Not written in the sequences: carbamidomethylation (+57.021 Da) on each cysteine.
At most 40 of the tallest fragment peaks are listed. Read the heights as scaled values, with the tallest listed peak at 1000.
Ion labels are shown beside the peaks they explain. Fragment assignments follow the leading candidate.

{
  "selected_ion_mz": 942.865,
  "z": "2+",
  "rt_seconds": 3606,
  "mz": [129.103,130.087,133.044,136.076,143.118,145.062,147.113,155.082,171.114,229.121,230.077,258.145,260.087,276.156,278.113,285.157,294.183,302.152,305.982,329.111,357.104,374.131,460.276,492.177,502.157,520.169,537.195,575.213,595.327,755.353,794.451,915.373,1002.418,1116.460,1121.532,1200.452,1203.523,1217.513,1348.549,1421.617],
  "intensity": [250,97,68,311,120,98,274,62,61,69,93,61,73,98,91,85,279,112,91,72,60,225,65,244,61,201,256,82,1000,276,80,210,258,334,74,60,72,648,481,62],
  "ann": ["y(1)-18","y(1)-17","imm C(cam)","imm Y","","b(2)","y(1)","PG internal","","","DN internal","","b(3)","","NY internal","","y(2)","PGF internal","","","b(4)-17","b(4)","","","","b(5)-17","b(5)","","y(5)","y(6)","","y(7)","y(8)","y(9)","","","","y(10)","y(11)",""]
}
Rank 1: SGDNYMTNSCCPGFFK [strong]
Mods: only the fixed ones
Calculated mass: 1883.7277 Da
Intensity explained: 80%
Bond coverage: 12 of 15
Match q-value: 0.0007
Protein: Iron-dependent hydrogenase (CD630_08940, Q18A86)
Residues the ladder does not order: S1-G2, P12-F14

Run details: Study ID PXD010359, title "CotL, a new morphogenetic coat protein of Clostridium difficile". Taxon: Clostridioides difficile 630. Sample conditions: strain: 630; material: spores; extract: total spore proteins, urea 8 M. The protease here was trypsin. Data were collected with HCD fragmentation on Q Exactive HF.